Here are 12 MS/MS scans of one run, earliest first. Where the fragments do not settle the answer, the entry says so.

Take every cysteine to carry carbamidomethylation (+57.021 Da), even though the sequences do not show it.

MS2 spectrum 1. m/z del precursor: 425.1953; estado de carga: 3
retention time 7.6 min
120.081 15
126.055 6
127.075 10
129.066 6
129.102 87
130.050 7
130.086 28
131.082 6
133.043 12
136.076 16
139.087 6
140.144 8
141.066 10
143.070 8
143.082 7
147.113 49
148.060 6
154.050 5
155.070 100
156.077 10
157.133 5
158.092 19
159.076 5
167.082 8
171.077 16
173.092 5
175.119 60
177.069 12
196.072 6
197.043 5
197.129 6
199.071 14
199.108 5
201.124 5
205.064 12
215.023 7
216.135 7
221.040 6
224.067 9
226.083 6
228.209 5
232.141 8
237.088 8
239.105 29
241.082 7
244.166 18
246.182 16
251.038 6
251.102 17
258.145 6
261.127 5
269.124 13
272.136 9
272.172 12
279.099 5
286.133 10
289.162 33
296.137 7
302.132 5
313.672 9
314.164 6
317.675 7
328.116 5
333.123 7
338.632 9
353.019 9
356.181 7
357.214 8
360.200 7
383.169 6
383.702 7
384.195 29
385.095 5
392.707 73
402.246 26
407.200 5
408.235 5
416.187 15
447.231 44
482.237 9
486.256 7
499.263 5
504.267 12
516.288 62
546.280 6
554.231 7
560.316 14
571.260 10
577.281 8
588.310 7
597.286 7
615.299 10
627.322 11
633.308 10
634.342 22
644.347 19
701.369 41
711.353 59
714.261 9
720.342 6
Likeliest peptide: TGHSGGGCISQGR
ID confidence: strong
Not ruled out: none
Modifications: only the fixed ones | Share of listed intensity explained: 15% | Backbone bonds with an ion: 9 of 12 | Residues the ladder does not order: T1-G2
Interpreted peaks:
y1: 175.119
y2: 232.141
y3: 360.200
y4: 447.231
y5: 560.316
y6: 720.342
b2: 159.076
b3: 296.137
b4: 383.169
b7: 554.231
b8: 714.261
y1-NH3: 158.092
b2-H2O: 141.066
a2: 131.082
imm. C(cam): 133.043

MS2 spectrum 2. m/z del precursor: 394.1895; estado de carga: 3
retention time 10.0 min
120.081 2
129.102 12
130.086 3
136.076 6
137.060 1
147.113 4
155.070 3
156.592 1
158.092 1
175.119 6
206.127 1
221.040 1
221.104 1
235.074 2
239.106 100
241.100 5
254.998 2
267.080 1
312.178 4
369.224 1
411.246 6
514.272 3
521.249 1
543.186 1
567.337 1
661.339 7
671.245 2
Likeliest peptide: M(+15.99)HEEAGVVHR
ID confidence: strong
Not ruled out: none
Modifications: oxidation on M1 | Share of listed intensity explained: 14% | Backbone bonds with an ion: 6 of 9 | Residues the ladder does not order: M1-E4
Interpreted peaks:
y1: 175.119
y2: 312.178
y2^2: 156.592
y3: 411.246
y3^2: 206.127
y5: 567.337
b4: 543.186
b6: 671.245
y1-NH3: 158.092
b2-CH4SO: 221.104

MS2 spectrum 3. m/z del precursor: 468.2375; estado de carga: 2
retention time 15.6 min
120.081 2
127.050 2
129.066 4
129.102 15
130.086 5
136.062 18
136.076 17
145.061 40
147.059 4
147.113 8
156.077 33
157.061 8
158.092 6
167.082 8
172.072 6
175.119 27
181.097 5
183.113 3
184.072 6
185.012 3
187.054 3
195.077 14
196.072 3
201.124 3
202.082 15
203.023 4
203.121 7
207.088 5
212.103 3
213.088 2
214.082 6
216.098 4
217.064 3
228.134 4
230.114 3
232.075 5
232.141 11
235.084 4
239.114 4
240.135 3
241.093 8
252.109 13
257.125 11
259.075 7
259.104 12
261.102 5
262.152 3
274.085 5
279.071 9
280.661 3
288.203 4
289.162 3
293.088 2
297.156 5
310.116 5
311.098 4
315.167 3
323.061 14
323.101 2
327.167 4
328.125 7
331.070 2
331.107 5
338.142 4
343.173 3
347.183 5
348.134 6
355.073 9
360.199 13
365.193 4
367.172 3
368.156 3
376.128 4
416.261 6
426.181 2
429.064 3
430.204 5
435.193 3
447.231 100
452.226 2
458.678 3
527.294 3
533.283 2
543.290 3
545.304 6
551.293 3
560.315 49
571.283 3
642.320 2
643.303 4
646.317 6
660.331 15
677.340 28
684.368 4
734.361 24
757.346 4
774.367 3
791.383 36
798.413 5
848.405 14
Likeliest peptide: HNLSVQTH
ID confidence: strong
Not ruled out: none
Modifications: none | Share of listed intensity explained: 12% | Backbone bonds with an ion: 7 of 7 | Residues the ladder does not order: none
Interpreted peaks:
y1: 156.077
y2: 257.125
y5: 571.283
y6: 684.368
y7: 798.413
b2: 252.109
b3: 365.193
b4: 452.226
b5: 551.293
y2-H2O: 239.114
y3-H2O: 367.172
y3-NH3: 368.156
b2-NH3: 235.084
b3-H2O: 347.183
b5-H2O: 533.283

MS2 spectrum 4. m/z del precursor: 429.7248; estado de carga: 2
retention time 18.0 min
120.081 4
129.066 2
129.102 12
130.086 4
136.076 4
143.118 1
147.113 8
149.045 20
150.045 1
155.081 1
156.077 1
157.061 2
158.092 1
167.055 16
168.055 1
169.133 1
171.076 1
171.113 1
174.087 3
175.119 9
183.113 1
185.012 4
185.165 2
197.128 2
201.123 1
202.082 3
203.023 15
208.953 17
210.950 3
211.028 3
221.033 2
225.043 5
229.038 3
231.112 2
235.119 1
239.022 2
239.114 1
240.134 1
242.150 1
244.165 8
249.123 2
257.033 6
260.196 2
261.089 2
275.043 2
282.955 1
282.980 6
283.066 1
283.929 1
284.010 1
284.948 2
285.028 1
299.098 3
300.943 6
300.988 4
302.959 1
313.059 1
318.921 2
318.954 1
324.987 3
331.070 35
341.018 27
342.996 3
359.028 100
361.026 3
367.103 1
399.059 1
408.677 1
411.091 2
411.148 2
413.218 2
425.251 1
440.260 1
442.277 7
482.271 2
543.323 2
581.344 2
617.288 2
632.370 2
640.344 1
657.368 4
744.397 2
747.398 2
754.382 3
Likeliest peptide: NSNTPGIR
ID confidence: strong
Not ruled out: none
Modifications: none | Share of listed intensity explained: 8% | Backbone bonds with an ion: 5 of 7 | Residues the ladder does not order: P5-I7
Interpreted peaks:
y1: 175.119
y4: 442.277
y5: 543.323
y6: 657.368
y7: 744.397
b2: 202.082
y1-NH3: 158.092
y4-NH3: 425.251
y6-NH3: 640.344
b3-NH3: 299.098
a2: 174.087

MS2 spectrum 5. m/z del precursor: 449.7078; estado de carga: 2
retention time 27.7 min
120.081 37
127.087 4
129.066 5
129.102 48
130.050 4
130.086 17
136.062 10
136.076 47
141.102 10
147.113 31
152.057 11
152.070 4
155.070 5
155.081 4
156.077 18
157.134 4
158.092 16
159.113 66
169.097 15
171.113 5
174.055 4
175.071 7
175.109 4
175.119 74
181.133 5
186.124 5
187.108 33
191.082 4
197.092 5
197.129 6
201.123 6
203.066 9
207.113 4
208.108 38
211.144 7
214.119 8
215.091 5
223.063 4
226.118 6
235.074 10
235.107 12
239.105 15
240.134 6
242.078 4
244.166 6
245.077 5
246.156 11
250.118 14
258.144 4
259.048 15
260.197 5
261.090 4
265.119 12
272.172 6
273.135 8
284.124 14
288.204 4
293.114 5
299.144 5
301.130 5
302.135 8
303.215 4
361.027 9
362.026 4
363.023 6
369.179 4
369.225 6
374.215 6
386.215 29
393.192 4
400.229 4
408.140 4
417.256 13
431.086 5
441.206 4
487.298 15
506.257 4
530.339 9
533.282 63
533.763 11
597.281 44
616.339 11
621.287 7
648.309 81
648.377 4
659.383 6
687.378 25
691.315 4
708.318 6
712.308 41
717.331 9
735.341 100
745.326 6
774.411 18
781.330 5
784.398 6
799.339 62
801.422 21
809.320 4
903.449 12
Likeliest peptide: VSDFGM(+15.99)AR
ID confidence: very strong
Not ruled out: none
Modifications: oxidation on M6 | Share of listed intensity explained: 49% | Backbone bonds with an ion: 6 of 7 | Residues the ladder does not order: F4-G5
Interpreted peaks:
y1: 175.119
y2: 246.156
y3: 393.192
y5: 597.281
y5^2: 299.144
y6: 712.308
y7: 799.339
b2: 187.108
b3: 302.135
y1-NH3: 158.092
y4-CH4SO: 386.215
y5-CH4SO: 533.282
y6-CH4SO: 648.309
y7-CH4SO: 735.341
y7-H2O: 781.330
b2-H2O: 169.097
b3-H2O: 284.124
a2: 159.113
imm. F: 120.081

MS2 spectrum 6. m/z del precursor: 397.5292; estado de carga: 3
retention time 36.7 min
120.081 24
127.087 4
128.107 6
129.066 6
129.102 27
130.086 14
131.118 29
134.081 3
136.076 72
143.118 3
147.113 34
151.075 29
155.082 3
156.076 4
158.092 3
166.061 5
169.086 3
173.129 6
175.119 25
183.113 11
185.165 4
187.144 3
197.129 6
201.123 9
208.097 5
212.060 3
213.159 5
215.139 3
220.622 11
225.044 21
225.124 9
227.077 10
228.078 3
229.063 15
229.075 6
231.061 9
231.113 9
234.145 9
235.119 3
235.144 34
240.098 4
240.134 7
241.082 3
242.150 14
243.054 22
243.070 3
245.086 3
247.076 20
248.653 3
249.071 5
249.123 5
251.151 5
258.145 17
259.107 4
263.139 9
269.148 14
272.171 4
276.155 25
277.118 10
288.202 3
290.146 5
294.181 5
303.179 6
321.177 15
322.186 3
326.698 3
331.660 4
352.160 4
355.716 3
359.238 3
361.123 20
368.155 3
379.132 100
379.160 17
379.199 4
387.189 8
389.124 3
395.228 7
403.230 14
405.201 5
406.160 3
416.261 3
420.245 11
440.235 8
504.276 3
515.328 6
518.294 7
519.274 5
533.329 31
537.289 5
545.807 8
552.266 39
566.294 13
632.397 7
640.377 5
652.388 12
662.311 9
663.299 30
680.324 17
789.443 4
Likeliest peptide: none found

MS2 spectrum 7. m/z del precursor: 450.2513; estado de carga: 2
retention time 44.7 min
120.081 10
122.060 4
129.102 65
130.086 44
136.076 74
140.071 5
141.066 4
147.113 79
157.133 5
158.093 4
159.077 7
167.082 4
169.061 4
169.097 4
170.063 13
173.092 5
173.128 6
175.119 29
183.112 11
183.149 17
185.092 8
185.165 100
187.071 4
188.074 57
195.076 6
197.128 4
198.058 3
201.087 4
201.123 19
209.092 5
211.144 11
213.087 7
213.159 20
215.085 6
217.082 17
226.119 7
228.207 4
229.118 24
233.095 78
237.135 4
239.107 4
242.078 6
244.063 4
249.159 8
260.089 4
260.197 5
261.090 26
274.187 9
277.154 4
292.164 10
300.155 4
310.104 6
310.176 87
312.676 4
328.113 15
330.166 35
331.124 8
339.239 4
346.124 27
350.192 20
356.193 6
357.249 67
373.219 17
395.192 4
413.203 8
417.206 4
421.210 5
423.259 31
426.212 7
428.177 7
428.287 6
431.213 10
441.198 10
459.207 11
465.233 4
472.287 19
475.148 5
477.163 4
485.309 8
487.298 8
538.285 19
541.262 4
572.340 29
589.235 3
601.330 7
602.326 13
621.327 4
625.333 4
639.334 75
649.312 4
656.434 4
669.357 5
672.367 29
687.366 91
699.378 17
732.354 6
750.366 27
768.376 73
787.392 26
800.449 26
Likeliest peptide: LSPDNVVR
ID confidence: moderate
Not ruled out: none
Interpreted peaks:
y1: 175.119
y2: 274.187
y4: 487.298
y5: 602.326
y6: 699.378
y6^2: 350.192
b2: 201.123
b4: 413.203
y1-NH3: 158.093
b2-H2O: 183.112
b4-H2O: 395.192
a2: 173.128

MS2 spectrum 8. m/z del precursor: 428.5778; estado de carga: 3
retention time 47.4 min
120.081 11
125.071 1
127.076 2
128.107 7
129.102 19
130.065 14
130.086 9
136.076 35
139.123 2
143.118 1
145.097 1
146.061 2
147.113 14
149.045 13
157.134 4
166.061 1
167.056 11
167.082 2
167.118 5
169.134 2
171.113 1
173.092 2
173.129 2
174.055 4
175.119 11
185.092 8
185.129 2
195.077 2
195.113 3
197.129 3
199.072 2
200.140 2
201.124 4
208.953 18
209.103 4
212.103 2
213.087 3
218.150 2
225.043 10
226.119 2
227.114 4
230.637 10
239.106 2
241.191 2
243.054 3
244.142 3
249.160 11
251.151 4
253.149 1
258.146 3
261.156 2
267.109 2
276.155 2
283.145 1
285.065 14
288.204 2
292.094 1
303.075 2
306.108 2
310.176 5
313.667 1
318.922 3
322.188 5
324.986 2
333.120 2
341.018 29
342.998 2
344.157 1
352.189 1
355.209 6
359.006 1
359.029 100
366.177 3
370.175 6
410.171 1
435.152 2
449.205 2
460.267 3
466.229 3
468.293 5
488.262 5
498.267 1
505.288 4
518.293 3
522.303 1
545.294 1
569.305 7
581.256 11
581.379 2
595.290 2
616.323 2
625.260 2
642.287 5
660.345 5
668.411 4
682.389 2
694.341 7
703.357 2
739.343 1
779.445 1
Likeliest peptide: SRPFQSIIHAK
ID confidence: strong
Not ruled out: none
Modifications: none | Share of listed intensity explained: 17% | Backbone bonds with an ion: 8 of 10 | Residues the ladder does not order: S1-R2, P3-F4
Interpreted peaks:
y1: 147.113
y2: 218.150
y3: 355.209
y4: 468.293
y5: 581.379
y6: 668.411
b2: 244.142
b4: 488.262
b5: 616.323
b6: 703.357
y1-H2O: 129.102
y1-NH3: 130.086
y2-H2O: 200.140
y2-NH3: 201.124
y7-NH3: 779.445
b2-NH3: 227.114
a4: 460.267
imm. F: 120.081

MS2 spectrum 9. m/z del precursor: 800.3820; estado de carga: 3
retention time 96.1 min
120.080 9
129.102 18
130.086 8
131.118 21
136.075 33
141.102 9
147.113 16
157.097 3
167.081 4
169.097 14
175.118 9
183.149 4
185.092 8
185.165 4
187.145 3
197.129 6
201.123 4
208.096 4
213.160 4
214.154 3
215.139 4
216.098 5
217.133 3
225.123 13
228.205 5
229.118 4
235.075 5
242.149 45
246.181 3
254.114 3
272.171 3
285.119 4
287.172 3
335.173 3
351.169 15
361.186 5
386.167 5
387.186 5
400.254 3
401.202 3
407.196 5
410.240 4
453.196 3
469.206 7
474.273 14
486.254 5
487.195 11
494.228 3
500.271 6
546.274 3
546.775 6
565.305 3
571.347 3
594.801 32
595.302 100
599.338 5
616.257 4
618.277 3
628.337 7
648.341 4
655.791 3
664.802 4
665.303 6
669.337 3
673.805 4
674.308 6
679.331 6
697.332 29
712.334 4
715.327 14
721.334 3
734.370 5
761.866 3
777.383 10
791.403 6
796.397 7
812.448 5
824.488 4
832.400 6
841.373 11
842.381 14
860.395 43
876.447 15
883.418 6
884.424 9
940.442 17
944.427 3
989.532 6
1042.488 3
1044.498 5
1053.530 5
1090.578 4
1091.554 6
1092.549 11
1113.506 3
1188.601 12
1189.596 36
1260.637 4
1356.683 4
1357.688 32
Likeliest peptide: HTM(+15.99)TPIYPSSNTLVEM(+31.99)TLGMK
ID confidence: strong
Not ruled out: none
Modifications: oxidation on M3 and dioxidation on M16 | Share of listed intensity explained: 28% | Backbone bonds with an ion: 9 of 20 | Residues the ladder does not order: H1-T4, P5-I6, P8-T12, M16-L18, G19-M20
Interpreted peaks:
y1: 147.113
y3: 335.173
y6: 712.334
y7: 841.373
y8: 940.442
y9: 1053.530
b4: 487.195
b6: 697.332
b7: 860.395
b12^2: 673.805
y1-H2O: 129.102
y1-NH3: 130.086
b7-CH4SO: 796.397
b7-H2O: 842.381
b10-H2O: 1113.506
b12-H2O^2: 664.802
b13-H2O^2: 721.334
a6: 669.337
a7: 832.400
PSSN internal: 386.167
imm. Y: 136.075
b12-H2O^2 M+1: 665.303
b12^2 M+1: 674.308

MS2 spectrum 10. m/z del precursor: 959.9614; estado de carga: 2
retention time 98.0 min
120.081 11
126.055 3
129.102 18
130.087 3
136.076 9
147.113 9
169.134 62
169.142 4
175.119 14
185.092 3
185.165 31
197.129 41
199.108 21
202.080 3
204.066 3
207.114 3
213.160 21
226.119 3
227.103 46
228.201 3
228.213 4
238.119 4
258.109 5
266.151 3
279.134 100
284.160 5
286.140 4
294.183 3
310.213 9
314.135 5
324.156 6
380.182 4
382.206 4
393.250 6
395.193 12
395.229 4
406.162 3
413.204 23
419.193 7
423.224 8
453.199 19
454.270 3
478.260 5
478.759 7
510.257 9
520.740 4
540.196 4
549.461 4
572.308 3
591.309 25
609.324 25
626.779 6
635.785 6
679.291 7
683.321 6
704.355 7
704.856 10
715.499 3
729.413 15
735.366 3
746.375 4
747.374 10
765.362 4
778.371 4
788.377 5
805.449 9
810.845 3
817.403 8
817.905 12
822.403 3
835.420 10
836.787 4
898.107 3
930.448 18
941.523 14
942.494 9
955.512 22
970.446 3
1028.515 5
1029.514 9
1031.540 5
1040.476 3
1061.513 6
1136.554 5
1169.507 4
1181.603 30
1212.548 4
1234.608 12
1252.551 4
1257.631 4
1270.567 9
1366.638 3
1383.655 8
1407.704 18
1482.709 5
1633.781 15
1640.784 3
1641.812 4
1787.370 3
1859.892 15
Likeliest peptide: KLNSEYSM(+15.99)AETLVGTPY
ID confidence: very strong
Not ruled out: none
Modifications: oxidation on M8 | Share of listed intensity explained: 19% | Backbone bonds with an ion: 10 of 16 | Residues the ladder does not order: K1-E5, M8-A9, P16-Y17
Interpreted peaks:
y2: 279.134
y3: 380.182
b5: 572.308
b6: 735.366
b7: 822.403
b9: 1040.476
b9^2: 520.740
b10: 1169.507
b11: 1270.567
b11^2: 635.785
b12: 1383.655
b13: 1482.709
b15: 1640.784
y4-H2O: 419.193
b11-H2O: 1252.551
b11-H2O^2: 626.779
b12-NH3: 1366.638
b12-H2O^2: 683.321
imm. Y: 136.076

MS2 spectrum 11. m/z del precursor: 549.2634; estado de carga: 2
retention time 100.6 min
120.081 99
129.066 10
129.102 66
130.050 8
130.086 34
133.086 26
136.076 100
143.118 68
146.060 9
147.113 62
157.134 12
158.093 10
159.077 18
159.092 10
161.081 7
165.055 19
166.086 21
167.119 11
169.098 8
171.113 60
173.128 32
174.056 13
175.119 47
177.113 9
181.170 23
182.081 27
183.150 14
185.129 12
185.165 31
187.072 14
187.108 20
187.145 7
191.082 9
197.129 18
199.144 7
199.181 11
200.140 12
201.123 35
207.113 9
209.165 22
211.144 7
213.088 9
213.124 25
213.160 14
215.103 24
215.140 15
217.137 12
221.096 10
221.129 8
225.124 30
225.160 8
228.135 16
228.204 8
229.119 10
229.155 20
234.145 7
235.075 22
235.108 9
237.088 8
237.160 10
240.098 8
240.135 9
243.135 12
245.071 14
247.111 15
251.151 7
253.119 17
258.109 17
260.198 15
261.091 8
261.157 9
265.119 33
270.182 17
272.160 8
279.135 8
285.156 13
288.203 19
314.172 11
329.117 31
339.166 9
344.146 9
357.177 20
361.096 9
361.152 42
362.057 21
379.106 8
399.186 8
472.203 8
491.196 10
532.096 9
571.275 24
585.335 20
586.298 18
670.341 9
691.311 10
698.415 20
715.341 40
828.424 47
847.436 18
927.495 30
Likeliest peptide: VDVEQVVM(+15.99)Y
ID confidence: moderate
Not ruled out: none
Interpreted peaks:
y1: 182.081
y2: 329.117
b2: 215.103
b3: 314.172
b5: 571.275
b6: 670.341
y2-CH4SO: 265.119
a2: 187.108
imm. Y: 136.076

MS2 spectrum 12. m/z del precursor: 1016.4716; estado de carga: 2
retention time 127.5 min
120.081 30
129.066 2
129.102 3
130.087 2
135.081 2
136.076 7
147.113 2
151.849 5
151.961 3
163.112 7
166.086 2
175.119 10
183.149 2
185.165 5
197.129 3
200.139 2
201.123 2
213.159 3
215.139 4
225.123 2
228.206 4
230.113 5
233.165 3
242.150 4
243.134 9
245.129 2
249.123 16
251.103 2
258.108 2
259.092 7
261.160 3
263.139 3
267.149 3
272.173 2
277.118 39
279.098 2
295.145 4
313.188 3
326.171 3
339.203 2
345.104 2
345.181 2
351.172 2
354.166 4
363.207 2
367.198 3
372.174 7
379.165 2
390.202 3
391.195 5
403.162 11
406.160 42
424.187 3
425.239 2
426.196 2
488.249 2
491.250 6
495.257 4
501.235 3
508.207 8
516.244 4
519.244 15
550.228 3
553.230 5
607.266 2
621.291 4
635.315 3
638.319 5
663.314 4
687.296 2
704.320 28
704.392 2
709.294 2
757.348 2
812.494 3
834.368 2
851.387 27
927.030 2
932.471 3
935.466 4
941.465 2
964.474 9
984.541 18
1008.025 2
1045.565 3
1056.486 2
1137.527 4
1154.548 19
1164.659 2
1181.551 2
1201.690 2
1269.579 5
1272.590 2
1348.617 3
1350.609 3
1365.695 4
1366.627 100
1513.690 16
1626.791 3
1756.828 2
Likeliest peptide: FEELFPDW(+3.99)IFPSESER
ID confidence: strong
Not ruled out: none
Modifications: oxidation to kynurenine on W8 | Share of listed intensity explained: 69% | Backbone bonds with an ion: 12 of 15 | Residues the ladder does not order: F1-E2, S12-E13, S14-E15
Interpreted peaks:
y1: 175.119
y3: 391.195
y5: 607.266
y6: 704.320
y7: 851.387
y8: 964.474
y9: 1154.548
y10: 1269.579
y11: 1366.627
y12: 1513.690
y12^2: 757.348
y13: 1626.791
b2: 277.118
b3: 406.160
b4: 519.244
b9: 1181.551
y6-NH3: 687.296
y7-NH3: 834.368
y9-NH3: 1137.527
y11-H2O: 1348.617
b4-H2O: 501.235
a2: 249.123
a4: 491.250
EL-CO internal: 215.139
EL-H2O internal: 225.123
LF-CO internal: 233.165
EL internal: 243.134
FP internal: 245.129
EE internal: 259.092
LF internal: 261.160
EEL-H2O internal: 354.166
EEL internal: 372.174
ELF internal: 390.202
PDW(+3.99) internal: 403.162
PDW(+3.99)I internal: 516.244
FPDW(+3.99) internal: 550.228
PDW(+3.99)IF internal: 663.314
imm. F: 120.081

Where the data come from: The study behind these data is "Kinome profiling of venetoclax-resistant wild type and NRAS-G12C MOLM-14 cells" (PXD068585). This sample is of Homo sapiens origin. The study asks how acute myeloid leukemia cells become resistant to venetoclax and gilteritinib, with RAS pathway stimulation as the suspected cause. Kinome profiling by multiplexed kinase inhibitor bead enrichment compared MOLM-14 cells with wild type or G12C-mutant NRAS, either treatment-naive or venetoclax resistant. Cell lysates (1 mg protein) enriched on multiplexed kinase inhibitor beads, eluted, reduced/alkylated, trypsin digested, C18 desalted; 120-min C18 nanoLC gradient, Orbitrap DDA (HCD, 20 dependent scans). Recorded for this sample: strain: MOLM-14; material: cells; genotype: NRAS G12C; extract: multiplexed kinase inhibitor bead enrichment. For digestion, trypsin was used. Data were collected with HCD fragmentation on Q Exactive HF.